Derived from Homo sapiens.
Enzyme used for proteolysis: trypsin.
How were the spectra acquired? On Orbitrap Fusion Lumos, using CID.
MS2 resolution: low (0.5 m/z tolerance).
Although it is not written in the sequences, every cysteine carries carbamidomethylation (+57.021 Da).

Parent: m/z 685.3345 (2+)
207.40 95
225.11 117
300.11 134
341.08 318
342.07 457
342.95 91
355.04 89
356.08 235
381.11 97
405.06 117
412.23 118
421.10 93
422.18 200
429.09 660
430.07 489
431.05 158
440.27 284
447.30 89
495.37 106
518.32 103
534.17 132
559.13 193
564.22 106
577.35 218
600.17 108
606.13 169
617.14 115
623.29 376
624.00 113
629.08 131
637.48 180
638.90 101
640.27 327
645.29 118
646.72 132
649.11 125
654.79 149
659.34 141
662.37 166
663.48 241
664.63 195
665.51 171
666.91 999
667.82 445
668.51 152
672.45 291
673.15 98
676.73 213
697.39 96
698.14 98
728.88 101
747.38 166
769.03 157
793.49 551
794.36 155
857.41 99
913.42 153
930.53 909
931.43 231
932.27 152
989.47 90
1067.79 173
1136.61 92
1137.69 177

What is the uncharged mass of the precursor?
It comes to 1368.654 Da, via (m/z − 1.00728) × 2.

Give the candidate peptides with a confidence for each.
GGTSHHLGQNFSK
How sure: high

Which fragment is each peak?
341.08: y6^2; 412.23: a5; 422.18: b5-H2O; 440.27: b5; 495.37: y4; 577.35: b6; 623.29: y5; 662.37: y6-H2O or a7; 672.45: b7-H2O; 747.38: b8; 793.49: y7; 794.36: y7+i; 857.41: b9-H2O; 930.53: y8; 931.43: y8+i; 989.47: b10; 1136.61: b11